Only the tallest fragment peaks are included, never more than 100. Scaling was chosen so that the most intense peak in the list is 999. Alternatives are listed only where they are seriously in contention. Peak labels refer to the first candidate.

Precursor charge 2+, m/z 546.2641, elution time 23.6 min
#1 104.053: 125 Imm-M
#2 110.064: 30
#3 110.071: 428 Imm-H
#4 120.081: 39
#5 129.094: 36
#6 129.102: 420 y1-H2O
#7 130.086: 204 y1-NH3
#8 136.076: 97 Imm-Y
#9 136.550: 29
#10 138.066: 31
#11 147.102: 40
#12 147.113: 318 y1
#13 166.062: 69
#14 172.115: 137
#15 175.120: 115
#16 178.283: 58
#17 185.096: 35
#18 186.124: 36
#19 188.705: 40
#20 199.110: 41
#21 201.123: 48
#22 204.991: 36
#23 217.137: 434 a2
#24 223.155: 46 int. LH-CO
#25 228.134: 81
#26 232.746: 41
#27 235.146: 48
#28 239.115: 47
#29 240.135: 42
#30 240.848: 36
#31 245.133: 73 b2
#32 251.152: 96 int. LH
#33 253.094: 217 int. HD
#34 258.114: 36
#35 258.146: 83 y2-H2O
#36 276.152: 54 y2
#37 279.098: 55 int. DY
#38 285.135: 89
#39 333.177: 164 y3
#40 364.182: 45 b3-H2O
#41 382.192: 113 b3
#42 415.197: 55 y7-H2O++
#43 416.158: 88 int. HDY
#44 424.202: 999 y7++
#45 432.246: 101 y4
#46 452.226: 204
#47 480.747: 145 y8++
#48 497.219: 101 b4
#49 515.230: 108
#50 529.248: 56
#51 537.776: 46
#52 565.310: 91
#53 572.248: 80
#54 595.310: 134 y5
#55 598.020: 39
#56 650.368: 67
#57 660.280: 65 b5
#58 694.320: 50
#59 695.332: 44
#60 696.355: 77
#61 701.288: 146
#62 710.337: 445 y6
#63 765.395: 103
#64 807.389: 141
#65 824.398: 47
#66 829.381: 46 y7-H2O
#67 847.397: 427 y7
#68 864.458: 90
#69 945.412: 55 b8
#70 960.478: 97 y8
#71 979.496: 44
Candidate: MLHDYVGEK
Estimated confidence: 99%
Lower-ranked matches: none in contention
Modifications: none; Chemical formula: C48H74N12O15S; Error: +1.8 ppm; Backbone bonds with an ion: 8 of 8; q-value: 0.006

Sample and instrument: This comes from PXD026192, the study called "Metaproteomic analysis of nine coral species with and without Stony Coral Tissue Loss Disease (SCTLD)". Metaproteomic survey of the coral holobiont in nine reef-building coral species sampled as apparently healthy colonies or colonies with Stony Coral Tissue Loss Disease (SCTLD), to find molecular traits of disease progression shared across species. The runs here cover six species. The sample: organism: Pseudodiploria strigosa; material: coral nubbin (tissue with skeleton). Cleaved with trypsin. Acquisition instrument: Orbitrap Fusion Lumos.